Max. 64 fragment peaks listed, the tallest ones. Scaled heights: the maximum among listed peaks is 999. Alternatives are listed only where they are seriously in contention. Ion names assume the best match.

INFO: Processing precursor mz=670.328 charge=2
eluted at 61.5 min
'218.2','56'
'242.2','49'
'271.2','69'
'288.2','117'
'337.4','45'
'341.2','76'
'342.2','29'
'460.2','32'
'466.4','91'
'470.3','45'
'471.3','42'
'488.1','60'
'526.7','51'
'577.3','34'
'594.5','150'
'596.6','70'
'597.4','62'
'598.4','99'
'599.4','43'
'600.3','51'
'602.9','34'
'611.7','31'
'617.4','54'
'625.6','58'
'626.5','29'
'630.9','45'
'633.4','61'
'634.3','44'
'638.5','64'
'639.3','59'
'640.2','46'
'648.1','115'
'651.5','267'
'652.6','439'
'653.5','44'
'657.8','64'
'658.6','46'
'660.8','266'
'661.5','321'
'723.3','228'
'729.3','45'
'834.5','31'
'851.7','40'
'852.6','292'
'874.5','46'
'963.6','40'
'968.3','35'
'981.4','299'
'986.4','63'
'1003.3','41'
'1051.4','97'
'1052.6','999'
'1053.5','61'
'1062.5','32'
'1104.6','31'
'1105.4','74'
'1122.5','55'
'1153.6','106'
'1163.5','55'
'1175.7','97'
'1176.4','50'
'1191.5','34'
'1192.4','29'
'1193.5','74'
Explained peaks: 288.2 [b2], 337.4 [y3], 341.2 [b3-H2O], 460.2 [a4], 466.4 [y4], 470.3 [b4-H2O], 594.5 [y5], 617.4 [b5], 661.5 [precursor-H2O++], 723.3 [y6], 834.5 [y7-H2O], 852.6 [y7], 874.5 [b7], 963.6 [y8-H2O], 981.4 [y8], 986.4 [b8-NH3], 1003.3 [b8], 1052.6 [y9], 1053.5 [y9 isotope], 1153.6 [y10]
Likeliest peptide: WTAEEEQELAK[+6.0201]
Estimated confidence: 0.99
Runners-up: none
Mods: a heavy SILAC label on K11 | Molecular formula: C52[13C]6H88N14O22 | Calculated mass: 1338.6399 Da | Intensity explained: 50% | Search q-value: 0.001 | Protein: DNA-binding protein REB1 (REB1, P21538) | Species: Saccharomyces cerevisiae | Measured neutral mass: 1338.641 Da

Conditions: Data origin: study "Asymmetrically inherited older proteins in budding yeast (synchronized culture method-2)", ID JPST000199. This sample is of Saccharomyces cerevisiae origin. The proteins underwent trypsin digestion. MS instrument: LTQ Orbitrap. Fragment tolerance: 0.5 m/z.